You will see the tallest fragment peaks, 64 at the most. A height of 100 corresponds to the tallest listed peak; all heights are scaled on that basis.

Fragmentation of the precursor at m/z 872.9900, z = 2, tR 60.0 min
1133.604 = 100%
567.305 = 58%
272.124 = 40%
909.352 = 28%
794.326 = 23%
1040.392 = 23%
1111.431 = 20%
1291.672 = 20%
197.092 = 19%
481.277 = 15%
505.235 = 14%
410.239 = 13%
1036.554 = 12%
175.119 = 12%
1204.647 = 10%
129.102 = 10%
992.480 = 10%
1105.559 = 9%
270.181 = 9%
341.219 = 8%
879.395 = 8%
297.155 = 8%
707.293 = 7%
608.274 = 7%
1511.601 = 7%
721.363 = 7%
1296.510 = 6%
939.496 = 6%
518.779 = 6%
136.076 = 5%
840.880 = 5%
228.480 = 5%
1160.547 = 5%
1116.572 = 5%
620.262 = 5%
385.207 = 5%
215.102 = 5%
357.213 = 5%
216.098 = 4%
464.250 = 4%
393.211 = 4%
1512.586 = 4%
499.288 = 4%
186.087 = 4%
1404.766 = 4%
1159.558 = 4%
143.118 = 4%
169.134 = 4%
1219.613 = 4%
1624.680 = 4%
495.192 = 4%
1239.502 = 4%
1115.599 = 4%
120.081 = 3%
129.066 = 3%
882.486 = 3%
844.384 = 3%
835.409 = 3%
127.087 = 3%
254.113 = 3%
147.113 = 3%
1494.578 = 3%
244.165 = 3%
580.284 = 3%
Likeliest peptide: GVLALSAPPGPATAGAAAPR (prob. 90%)
Elemental formula: C77H129N23O23 | Theoretical neutral mass: 1743.9632 Da | Intensity explained: 41% | Cleavages seen: 9 of 19 | From protein: Zinc finger protein ZXDC (ZXDC, Q2QGD7) | Residues: 143-162 | Species: Homo sapiens | Order not fixed by the main ion series: G1-L3, P11-P19
Explained peaks: {"129.066": "int(AG)", "129.102": "a2", "175.119": "y1", "270.181": "b3", "341.219": "b4", "518.779": "y12^2", "567.305": "y13^2", "882.486": "y10", "939.496": "y11", "1036.554": "y12", "1115.599": "y13-H2O", "1116.572": "y13-NH3", "1133.604": "y13", "1204.647": "y14", "1291.672": "y15", "1404.766": "y16"}

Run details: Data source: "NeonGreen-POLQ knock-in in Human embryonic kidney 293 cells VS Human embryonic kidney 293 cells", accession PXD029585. Species sampled: Homo sapiens. Sample conditions: strain: HEK-293T; material: nuclear extract; extract: mNeonGreen-Trap immunoprecipitation. The sample was digested using trypsin. Mass spectrometer Orbitrap Exploris 480, fragmentation HCD.